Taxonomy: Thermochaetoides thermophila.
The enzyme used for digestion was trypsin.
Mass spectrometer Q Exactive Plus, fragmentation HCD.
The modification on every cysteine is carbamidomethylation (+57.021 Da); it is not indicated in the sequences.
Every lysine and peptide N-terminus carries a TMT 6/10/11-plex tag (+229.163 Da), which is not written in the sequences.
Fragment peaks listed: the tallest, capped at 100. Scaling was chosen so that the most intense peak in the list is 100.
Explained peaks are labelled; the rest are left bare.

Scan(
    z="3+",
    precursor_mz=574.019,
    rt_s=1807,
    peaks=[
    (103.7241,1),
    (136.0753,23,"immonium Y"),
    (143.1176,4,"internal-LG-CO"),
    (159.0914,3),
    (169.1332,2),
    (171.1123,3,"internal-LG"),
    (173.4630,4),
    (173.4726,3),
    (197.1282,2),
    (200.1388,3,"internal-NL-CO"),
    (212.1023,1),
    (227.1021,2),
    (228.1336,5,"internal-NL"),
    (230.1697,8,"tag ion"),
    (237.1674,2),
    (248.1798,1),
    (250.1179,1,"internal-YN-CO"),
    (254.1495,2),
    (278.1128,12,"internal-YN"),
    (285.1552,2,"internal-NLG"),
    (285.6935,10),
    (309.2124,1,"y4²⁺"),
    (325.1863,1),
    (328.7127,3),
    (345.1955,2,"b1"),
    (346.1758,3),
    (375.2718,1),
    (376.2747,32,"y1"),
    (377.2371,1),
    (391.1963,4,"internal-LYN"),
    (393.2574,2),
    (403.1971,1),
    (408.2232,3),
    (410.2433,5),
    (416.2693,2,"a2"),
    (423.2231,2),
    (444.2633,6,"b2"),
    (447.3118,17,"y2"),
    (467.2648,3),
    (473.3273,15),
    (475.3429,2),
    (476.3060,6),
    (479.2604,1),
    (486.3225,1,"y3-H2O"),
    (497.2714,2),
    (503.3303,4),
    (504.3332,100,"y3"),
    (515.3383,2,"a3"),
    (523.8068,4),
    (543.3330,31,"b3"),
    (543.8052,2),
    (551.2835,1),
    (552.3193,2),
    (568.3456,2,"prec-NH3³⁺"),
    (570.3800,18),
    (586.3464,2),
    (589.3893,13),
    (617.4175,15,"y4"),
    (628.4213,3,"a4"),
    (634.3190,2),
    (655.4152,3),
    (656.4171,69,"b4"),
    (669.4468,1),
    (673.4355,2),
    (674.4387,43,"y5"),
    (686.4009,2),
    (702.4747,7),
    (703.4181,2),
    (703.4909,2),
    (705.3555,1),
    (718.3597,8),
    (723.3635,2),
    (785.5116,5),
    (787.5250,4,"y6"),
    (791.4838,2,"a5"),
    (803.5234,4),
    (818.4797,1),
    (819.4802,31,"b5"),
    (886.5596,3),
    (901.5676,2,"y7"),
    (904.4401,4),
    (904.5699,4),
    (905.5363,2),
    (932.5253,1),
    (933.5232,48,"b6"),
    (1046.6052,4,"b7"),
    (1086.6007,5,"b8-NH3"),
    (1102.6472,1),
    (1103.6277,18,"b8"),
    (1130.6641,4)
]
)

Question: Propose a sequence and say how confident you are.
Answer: DVVLYNLGIGAK
Reliability: almost certain
Runners-up: -
Probable second peptide in the scan: FVIITTPEPVGATAVPPK [z=4] - y2 (473.3273) | b2 (476.3060) | y3 (570.3800) | b3 (589.3893) | y4 (669.4468) | b4 (702.4747) | b5 (803.5234) | b6 (904.5699) | b8 (1130.6641)